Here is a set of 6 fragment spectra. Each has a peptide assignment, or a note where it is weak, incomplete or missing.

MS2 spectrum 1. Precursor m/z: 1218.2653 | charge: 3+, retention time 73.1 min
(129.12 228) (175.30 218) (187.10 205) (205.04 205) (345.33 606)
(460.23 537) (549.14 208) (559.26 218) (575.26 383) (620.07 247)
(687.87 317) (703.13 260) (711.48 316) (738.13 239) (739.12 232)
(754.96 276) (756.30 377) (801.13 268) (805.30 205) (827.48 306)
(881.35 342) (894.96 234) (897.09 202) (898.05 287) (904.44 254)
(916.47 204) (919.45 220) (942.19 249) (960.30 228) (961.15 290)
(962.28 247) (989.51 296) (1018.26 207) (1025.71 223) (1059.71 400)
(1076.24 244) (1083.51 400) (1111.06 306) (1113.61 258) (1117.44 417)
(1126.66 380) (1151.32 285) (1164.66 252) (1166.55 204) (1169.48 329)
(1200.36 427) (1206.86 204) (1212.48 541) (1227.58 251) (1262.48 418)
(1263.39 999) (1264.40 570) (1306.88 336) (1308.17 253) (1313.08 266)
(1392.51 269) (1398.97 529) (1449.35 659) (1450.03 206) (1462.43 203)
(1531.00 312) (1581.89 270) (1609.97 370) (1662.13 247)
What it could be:
- MIAATDPRLASAN(+0.98)RSTVYSLGGNTLATESVDAGWR [very low]
- MIAATDPRLASANRSTVYSLGGN(+0.98)TLATESVDAGWR [very low]
- MIAATDPRLASANRSTVYSLGGNTLATESVDAGWR isolated at M+1 [very low]
Assignments for the first candidate: 175.30 (y1+), 460.23 (y8++ or a5+), 703.13 (y6+), 919.45 (y8+), 960.30 (b18++), 989.51 (y19-H2O++), 1113.61 (y32+++), 1117.44 (b22++), 1212.48 (parent-H2O+++), 1263.39 (y24++), 1306.88 (y25++), 1308.17 (b26-H2O++), 1398.97 (y27++)

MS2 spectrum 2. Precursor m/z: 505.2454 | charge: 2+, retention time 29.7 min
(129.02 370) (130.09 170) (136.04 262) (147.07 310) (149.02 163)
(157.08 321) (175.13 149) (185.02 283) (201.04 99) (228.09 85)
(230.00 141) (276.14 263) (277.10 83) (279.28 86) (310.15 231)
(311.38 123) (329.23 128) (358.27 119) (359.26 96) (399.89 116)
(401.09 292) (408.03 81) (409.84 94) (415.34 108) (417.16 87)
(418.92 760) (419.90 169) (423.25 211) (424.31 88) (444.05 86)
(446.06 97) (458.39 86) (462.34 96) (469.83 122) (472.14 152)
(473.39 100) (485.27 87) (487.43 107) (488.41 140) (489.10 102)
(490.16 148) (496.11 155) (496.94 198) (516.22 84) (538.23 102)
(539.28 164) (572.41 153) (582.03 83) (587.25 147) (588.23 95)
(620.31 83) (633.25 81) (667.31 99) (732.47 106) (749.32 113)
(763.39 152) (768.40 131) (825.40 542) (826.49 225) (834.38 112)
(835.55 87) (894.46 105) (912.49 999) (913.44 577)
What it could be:
- PSGTEDIYK [very high]
Calculated mass: 1008.4764 Da
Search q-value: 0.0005
Assignments: 129.02 (y1-H2O+), 136.04 (immonium Y), 147.07 (y1+), 157.08 (a2+), 185.02 (b2+), 310.15 (y2+), 423.25 (y3+), 472.14 (b5+), 538.23 (y4+), 587.25 (b6+), 667.31 (y5+), 768.40 (y6+), 825.40 (y7+), 826.49 (y7+ M+1), 912.49 (y8+), 913.44 (y8+ M+1)

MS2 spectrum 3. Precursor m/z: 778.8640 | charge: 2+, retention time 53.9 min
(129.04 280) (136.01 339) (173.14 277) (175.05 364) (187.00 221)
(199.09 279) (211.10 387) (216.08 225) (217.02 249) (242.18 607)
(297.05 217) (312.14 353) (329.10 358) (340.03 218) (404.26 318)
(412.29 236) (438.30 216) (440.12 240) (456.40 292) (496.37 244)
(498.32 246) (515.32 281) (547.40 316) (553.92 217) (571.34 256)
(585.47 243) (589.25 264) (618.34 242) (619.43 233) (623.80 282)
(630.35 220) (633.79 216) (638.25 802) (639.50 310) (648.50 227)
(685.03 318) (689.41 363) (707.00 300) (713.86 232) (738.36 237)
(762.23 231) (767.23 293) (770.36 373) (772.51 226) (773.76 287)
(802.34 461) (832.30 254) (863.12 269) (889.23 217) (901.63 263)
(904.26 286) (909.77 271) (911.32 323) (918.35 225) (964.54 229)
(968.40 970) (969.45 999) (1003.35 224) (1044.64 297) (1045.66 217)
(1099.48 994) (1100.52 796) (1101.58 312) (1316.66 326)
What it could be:
- ESLQMGC(+71.04)VSFTQR [moderate]
Assignments: 175.05 (y1+), 199.09 (b2-H2O+), 217.02 (b2+), 312.14 (b3-H2O+), 404.26 (y3+), 440.12 (b4-H2O+), 456.40 (y7++), 571.34 (b5-H2O+), 589.25 (b5+), 638.25 (y5+), 911.32 (y7+), 968.40 (y8+), 1099.48 (y9+), 1100.52 (y9+ M+1)

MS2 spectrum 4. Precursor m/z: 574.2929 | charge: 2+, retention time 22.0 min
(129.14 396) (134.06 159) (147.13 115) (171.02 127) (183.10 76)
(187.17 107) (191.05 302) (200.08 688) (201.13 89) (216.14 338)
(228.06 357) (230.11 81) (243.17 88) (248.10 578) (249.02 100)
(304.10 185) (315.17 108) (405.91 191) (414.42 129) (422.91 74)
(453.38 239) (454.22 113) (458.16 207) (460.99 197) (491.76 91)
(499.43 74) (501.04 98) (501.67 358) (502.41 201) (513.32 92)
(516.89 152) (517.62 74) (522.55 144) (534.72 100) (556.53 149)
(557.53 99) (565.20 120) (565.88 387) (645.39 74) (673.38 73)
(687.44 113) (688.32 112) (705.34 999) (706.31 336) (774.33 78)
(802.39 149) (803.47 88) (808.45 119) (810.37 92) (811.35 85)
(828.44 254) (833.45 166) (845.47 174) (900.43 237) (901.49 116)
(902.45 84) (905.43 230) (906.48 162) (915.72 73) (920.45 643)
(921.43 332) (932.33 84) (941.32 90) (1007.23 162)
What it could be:
- NLSKPC(+71.04)ADTK [moderate]
Assignments: 129.14 (y1-H2O+), 147.13 (y1+), 200.08 (a2+), 228.06 (b2+), 230.11 (y2-H2O+), 248.10 (y2+), 315.17 (b3+), 460.99 (y8++), 517.62 (y9++), 565.20 (parent-H2O++), 705.34 (y6+), 706.31 (y6+ M+1), 833.45 (y7+), 900.43 (b8+), 901.49 (b8+ M+1), 920.45 (y8+), 921.43 (y8+ M+1)

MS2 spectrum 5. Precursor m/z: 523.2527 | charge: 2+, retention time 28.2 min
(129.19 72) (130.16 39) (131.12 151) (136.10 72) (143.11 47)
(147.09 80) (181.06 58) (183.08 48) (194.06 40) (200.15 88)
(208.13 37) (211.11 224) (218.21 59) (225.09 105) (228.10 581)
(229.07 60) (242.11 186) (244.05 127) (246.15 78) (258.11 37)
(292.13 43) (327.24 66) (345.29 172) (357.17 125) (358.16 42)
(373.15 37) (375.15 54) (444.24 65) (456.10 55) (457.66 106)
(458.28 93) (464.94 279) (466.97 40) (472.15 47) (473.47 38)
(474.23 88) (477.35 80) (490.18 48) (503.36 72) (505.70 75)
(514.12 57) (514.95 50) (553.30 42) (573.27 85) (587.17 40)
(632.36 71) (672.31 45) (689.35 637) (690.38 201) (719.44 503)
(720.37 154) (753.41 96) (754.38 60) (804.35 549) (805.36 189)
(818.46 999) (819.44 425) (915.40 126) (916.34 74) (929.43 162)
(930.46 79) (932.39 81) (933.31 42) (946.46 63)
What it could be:
- IQDPDC(+71.04)VGK [moderate]
Assignments: 129.19 (y1-H2O+), 147.09 (y1+), 225.09 (b2-NH3+), 242.11 (b2+), 345.29 (y6++), 357.17 (b3+), 358.16 (b3+ M+1), 477.35 (y4+), 672.31 (y6-NH3+), 689.35 (y6+), 690.38 (y6+ M+1), 804.35 (y7+), 805.36 (y7+ M+1), 915.40 (y8-NH3+), 916.34 (y8-NH3+ M+1), 932.39 (y8+), 933.31 (y8+ M+1)

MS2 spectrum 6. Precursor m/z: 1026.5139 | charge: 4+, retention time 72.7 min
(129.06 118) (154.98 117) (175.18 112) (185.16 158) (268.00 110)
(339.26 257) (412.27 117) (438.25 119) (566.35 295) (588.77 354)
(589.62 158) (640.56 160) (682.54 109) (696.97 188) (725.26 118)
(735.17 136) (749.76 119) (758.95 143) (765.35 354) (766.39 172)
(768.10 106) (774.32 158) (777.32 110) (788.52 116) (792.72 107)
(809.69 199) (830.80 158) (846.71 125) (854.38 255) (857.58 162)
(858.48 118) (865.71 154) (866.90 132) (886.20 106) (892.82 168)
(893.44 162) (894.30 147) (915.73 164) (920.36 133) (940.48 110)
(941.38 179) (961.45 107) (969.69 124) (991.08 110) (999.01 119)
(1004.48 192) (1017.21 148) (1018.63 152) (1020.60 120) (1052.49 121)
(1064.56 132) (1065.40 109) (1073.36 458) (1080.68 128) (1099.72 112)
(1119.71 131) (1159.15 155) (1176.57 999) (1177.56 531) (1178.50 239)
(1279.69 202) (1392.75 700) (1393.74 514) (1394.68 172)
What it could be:
- IVEVDAARPVDGGLPGIAVQPGVTDGLN(+0.98)SQPWQSSNNMGR [low]
- IVEVDAARPVDGGLPGIAVQPGVTDGLNSQPWQSSNNMGR isolated at M+1 [very low]
- IVEVDAARPVDGGLPGIAVQ(+0.98)PGVTDGLNSQPWQSSNNMGR [very low]
Assignments for the first candidate: 175.18 (y1+), 185.16 (a2+), 588.77 (y10++), 640.56 (b13++), 696.97 (b14++), 765.35 (y7+), 766.39 (y7+ M+1), 854.38 (b8+), 893.44 (y8+), 915.73 (b19++), 1073.36 (y20++), 1176.57 (y10+), 1177.56 (y10+ M+1), 1279.69 (b13+), 1392.75 (b14+), 1393.74 (b14+ M+1)

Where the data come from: Protein cleavage by trypsin. Instrument: Orbitrap Fusion, HCD. Fragment m/z values are accurate only to about 0.5.